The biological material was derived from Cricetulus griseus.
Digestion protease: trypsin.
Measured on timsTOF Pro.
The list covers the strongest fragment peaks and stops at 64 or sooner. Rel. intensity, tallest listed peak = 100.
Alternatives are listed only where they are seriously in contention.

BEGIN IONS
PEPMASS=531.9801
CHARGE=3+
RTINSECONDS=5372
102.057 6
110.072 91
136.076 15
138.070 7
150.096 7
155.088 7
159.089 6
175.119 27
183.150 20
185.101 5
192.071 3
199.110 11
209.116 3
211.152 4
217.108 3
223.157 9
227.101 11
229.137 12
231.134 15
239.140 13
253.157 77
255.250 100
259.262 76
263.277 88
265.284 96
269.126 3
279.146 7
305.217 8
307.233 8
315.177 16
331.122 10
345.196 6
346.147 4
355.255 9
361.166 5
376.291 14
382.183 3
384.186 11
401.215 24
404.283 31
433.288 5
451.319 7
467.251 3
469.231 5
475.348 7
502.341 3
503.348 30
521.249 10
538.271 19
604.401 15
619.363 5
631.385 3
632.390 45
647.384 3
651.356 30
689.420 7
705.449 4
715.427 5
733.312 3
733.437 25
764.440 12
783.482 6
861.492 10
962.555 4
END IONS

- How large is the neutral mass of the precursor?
  In daltons, 1592.918, from (m/z − 1.00728) × 3.

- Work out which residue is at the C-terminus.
  That is arginine (R).

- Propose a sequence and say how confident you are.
  [TMTpro]-VVETPLLHPER
ID confidence: 0.99

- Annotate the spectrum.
  110.072 imm H, 175.119 y1, 376.291 a1, 384.186 y3-NH3, 401.215 y3, 404.283 b1, 475.348 a2, 503.348 b2, 521.249 y4-NH3, 538.271 y4, 604.401 a3, 632.390 b3, 651.356 y5, 705.449 a4, 715.427 b4-H2O, 733.437 b4, 764.440 y6, 861.492 y7

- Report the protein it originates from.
  26S proteasome regulatory subunit 7 (Psmc2, A0A8C2MQN7), residues 190 to 200 (not unique: other genes encoding it, 1).

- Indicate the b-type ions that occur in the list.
  b1, b2, b3 and b4.

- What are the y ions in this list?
  y1, y3, y4, y5, y6 and y7.

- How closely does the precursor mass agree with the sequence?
  The m/z should be 531.9810 in theory, so the error is -1.6 ppm.